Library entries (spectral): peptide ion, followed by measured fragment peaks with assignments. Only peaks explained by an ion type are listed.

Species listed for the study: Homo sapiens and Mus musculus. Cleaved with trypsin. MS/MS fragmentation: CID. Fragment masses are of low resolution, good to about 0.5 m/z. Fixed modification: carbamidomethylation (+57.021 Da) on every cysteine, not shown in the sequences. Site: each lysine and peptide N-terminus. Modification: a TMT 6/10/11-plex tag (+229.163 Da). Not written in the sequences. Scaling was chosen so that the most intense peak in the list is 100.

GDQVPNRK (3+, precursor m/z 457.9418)
363.82	20	b5++
372.28	5	y4++
376.20	8	y1
402.16	47	b2
403.27	6	b2 isotope
452.16	15	parent-H2O+++
485.88	100	y6++
498.88	5	b7++
530.20	16	b3
531.25	3	b3 isotope
629.30	15	b4
630.36	2	b4 isotope
726.34	11	b5
727.35	2	b5 isotope
743.39	2	y4
Estimated confidence: almost certain, 99%

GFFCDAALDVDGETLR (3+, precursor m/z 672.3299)
389.07	10	y3
464.22	14	b6++
518.19	6	y4
556.39	52	b8++
614.08	32	b9++
663.60	100	b10++
690.24	48	y6
691.24	19	y6 isotope
789.31	20	y7
814.17	9	b13++
904.27	21	y8
998.33	14	b7
1017.45	4	y9
Estimated confidence: almost certain, 99%

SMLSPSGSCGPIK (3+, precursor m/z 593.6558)
293.74	48	y3++
322.20	32	y4++
376.16	77	y1
377.07	12	y1 isotope
402.40	41	y5++
436.29	8	b7-H2O++
445.02	6	b7++
445.80	12	y6++
474.48	26	y7++
479.78	14	b8-H2O++
488.54	32	b8++
559.79	59	b9-H2O++
566.35	51	y9++
568.81	24	b9++
586.31	82	y3
587.64	100	parent-H2O+++
609.81	9	y10++
630.15	8	b4-H2O
643.30	73	y4
644.29	17	y4 isotope
702.55	51	b12++
803.38	10	y5
832.30	12	b6
889.43	10	b7
976.35	18	b8
1136.39	20	b9
1137.49	10	b9 isotope
1193.45	22	b10
1194.41	9	b10 isotope
Estimated confidence: almost certain, 99%

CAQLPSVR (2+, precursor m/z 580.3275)
175.18	15	y1
390.17	24	b1
461.12	20	b2
561.25	11	a3
589.23	40	b3
699.51	21	y6
702.38	100	b4
770.51	46	y7
886.44	17	b6
985.47	22	b7
Estimated confidence: almost certain, 99%

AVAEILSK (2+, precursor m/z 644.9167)
273.15	19	a1
301.15	46	b1
372.21	15	a2
376.09	46	y1
377.16	17	y1 isotope
400.42	72	b2
463.22	84	y2
464.36	31	y2 isotope
471.19	44	b3
472.24	8	b3 isotope
576.34	71	y3
577.35	19	y3 isotope
600.42	100	b4
636.08	46	parent-H2O++
689.53	63	y4
818.44	49	y5
819.51	10	y5 isotope
826.56	48	b6
827.63	12	b6 isotope
889.56	77	y6
890.57	21	y6 isotope
913.57	25	b7
988.52	54	y7
989.50	8	y7 isotope
Estimated confidence: almost certain, 99%

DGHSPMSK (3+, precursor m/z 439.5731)
270.18	3	b3++
313.74	8	b4++
337.24	2	y4-H2O++
346.35	31	y4++
376.18	3	y1
389.80	8	y5++
427.72	7	b6++
433.63	100	parent-H2O+++
463.18	10	y2
539.20	6	b3
594.34	4	y3
626.28	13	b4
627.40	2	b4 isotope
691.39	5	y4
Estimated confidence: almost certain, 99%